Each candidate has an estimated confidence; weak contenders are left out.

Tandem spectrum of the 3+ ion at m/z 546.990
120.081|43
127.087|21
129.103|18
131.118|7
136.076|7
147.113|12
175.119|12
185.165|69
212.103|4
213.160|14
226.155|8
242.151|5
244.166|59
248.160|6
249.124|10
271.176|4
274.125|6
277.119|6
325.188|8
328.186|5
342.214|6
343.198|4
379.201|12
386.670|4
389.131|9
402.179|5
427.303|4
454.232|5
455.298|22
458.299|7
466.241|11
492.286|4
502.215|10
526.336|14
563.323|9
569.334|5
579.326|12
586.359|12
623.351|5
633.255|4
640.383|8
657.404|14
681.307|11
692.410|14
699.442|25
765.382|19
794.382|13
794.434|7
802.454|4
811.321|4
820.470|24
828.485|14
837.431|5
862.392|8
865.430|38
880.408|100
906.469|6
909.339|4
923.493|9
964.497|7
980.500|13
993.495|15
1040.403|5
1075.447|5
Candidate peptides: not identified
Precursor neutral mass: 1637.948 Da

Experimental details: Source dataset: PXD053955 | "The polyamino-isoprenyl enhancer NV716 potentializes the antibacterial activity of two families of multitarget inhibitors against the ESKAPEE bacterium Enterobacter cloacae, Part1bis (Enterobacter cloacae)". The origin of the sample is Enterobacter cloacae. Recorded for this sample: strain: ATCC 23355; material: cell lysate; extract: streptavidin enrichment of click-labelled proteins. Enzymatic digestion was performed using trypsin. Run on Q Exactive Plus. Processing: isotope clusters collapsed and converted to charge 1; other peaks left as measured.